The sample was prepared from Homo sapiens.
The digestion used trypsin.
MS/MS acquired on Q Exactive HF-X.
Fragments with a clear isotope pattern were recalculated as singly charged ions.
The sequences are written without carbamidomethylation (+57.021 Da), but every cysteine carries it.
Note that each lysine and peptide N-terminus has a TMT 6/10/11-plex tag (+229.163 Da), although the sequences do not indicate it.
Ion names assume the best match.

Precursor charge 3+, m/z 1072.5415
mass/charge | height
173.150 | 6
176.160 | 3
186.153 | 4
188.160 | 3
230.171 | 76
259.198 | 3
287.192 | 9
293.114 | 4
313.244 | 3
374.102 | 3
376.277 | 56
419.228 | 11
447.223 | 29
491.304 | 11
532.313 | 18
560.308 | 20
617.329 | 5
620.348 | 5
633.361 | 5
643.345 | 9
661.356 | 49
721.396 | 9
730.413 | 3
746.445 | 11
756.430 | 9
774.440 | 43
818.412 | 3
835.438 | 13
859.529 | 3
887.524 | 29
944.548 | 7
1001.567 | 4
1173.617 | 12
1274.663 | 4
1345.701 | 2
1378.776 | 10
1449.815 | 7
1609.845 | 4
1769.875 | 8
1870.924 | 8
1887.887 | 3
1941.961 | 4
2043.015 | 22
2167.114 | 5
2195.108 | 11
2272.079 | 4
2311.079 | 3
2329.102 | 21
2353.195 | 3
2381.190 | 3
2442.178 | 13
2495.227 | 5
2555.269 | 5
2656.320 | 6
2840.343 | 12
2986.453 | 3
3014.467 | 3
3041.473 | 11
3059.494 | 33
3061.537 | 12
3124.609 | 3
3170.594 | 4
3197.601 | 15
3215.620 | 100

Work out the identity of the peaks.
230.171  tag ion
259.198  a1
287.192  b1
376.277  y1
419.228  a2
447.223  b2
491.304  y2
532.313  a3
560.308  b3
620.348  y3
633.361  a4
643.345  b4-H2O
661.356  b4
721.396  y4
746.445  a5
756.430  b5-H2O
774.440  b5
818.412  y5-NH3
835.438  y5
859.529  a6
887.524  b6
944.548  b7
1001.567  b8
1173.617  b10
1274.663  b11
1345.701  b12
1378.776  y7
1449.815  y8
1609.845  y9
1769.875  y10
1870.924  y11
1941.961  y12
2043.015  y13
2167.114  a17
2195.108  b17
2272.079  y16
2311.079  y17-H2O
2329.102  y17
2353.195  a18
2381.190  b18
2442.178  y18
2495.227  b19
2555.269  y19
2656.320  y20
2840.343  b22
3215.620  precursor

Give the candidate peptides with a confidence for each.
* GCITIIGGGDTATCCAKWNTEDK	99%

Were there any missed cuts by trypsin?
Yes: after K17 (1 in all).

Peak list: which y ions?
y1, y2, y3, y4, y5, y7, y8, y9, y10, y11, y12, y13, y16, y17, y18, y19 and y20.

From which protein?
Phosphoglycerate kinase 1 (PGK1, P00558), residues 366 to 388.

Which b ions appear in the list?
b1, b2, b3, b4, b5, b6, b7, b8, b10, b11, b12, b17, b18, b19 and b22.